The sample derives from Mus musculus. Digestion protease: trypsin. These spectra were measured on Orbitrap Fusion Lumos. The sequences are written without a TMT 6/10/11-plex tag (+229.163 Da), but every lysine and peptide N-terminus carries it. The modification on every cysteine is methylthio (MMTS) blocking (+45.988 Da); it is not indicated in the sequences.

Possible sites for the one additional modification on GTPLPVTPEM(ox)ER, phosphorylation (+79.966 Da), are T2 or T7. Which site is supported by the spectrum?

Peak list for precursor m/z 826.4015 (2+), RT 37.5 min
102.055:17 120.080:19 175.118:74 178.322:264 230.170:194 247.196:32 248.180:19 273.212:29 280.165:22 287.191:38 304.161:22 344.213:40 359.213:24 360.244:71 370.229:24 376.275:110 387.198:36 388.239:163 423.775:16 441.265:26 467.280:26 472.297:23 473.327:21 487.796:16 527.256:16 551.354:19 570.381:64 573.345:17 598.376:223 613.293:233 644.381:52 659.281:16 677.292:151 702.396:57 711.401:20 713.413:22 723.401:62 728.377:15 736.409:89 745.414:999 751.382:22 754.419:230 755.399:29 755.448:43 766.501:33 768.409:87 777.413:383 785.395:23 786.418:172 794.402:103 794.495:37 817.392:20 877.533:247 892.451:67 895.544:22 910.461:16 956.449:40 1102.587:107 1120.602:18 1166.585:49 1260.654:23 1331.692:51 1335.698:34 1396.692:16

Answer: T7 (GTPLPVT(ph)PEM(ox)ER). The ion evidence from b2 at 388.239, b4 at 598.376 and b6 at 794.495 matches a modified T7 and not a modification on T2.

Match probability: 0.99
Marked peaks:
ion	m/z
imm(E)	102.055
y1	175.118
tag ion	230.170
b1	287.191
y2	304.161
a2	360.244
b2-H2O	370.229
y3-CH4SO	387.198
b2	388.239
b3-H2O	467.280
a4	570.381
b4	598.376
y5-CH4SO	613.293
y5-H2O	659.281
y5	677.292
a6	766.501
precursor-H3PO4++	777.413
precursor-CH4SO++	794.402
b6	794.495
precursor-H2O++	817.392
b7-H3PO4	877.533
y8-H3PO4	956.449
y10-H3PO4	1166.585